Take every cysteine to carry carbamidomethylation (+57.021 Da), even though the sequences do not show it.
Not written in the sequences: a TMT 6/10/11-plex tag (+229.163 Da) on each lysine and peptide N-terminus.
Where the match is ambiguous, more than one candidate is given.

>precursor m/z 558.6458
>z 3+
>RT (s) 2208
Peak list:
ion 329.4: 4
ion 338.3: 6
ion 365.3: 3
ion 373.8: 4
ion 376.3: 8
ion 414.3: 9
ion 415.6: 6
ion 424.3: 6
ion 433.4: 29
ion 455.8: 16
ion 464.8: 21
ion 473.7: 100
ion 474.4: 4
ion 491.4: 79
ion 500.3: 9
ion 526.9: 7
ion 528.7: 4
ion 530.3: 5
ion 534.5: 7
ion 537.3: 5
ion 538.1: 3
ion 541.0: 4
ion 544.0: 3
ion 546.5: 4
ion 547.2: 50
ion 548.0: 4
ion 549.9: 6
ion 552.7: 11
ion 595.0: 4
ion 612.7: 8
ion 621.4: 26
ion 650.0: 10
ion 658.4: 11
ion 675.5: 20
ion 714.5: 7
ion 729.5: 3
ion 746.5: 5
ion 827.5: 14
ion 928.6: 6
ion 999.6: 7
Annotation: y1 +K at 376.3, y2 +G at 433.4, y4 +QN at 675.5, y4++ at 338.3, y5 +A at 746.5, y5++ at 373.8, y6++ +T at 424.3, b6 at 714.5, b7 +L at 827.5, b7++ at 414.3, b8 +T at 928.6, b8++ at 464.8, b9 +A at 999.6, b9++ at 500.3, b11++ +QN at 621.4, b12++ +G at 650.0, y4-NH3 at 658.4, y5-NH3 at 729.5, b8-H2O++ at 455.8, b9-H2O++ at 491.4, parent-H2O+++ at 552.7
Best match: AN[Ammonia-loss]GTSALTAQNGK - medium, 65%

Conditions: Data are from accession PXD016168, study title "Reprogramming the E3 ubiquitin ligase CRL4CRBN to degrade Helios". The sample was prepared from Homo sapiens. Experimental condition: run type: fraction series; strain: Jurkat; material: cells; health: T-cell acute lymphoblastic leukemia cell line; time: 4 hours; tmt channels: vehicle (DMSO) x3, ALV1 1 µM, ALV2 1 µM; fraction: 15. Proteins were proteolysed with trypsin. Instrument used: Orbitrap Fusion Lumos. Fragmentation used: CID. Expect fragment mass errors of up to 0.5 m/z.